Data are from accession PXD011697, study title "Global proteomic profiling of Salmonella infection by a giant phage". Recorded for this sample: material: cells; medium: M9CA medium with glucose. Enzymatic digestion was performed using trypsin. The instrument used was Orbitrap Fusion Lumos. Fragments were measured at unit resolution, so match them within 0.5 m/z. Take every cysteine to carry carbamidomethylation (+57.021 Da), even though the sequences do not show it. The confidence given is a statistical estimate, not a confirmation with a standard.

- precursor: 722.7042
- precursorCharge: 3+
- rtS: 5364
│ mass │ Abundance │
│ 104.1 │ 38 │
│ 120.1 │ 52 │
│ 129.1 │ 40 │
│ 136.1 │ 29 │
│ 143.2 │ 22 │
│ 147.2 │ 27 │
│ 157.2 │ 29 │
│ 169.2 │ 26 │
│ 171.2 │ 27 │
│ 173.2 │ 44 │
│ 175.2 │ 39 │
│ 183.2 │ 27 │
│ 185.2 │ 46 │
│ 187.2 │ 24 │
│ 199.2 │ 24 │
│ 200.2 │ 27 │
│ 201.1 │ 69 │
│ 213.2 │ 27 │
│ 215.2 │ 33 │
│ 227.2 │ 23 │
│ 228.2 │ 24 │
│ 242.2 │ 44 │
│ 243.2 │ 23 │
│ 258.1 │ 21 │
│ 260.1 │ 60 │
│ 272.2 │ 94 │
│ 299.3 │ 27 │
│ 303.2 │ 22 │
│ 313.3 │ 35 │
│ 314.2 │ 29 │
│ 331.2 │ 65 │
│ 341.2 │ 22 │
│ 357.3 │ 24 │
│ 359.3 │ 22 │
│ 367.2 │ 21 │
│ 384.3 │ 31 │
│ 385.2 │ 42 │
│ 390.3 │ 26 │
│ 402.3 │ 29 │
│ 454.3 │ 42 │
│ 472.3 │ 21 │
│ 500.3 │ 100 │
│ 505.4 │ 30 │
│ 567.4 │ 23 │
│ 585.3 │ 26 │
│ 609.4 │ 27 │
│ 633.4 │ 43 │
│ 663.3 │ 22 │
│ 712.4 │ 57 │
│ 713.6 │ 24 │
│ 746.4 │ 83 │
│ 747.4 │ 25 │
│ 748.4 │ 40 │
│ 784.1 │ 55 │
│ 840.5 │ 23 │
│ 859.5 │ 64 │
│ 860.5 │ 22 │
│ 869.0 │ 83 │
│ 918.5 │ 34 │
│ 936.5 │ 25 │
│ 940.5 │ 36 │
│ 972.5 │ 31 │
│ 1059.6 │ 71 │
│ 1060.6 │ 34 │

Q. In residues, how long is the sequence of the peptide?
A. It has 22 residues.

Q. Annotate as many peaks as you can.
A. {"imm. M": 104.1, "imm. F": 120.1, "b2": 129.1, "y1": 147.2, "y2-H2O": 200.2, "b3": 260.1, "b4": 331.2, "y4-H2O": 385.2, "y5": 500.3, "y12²⁺": 663.3, "y7": 712.4, "y7 13C": 713.6, "y14²⁺": 748.4, "y15²⁺": 784.1, "y16²⁺": 840.5, "y17²⁺": 869.0, "y9": 936.5}

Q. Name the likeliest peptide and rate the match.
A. AGMAVGLAGLFLESHPDPANAK [almost certain]

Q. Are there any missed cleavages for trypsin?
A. None.

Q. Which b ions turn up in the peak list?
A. b2, b3 and b4.

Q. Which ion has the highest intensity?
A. Identity of m/z 500.3: y5 - the last 5 residues (PANAK), charge 1+.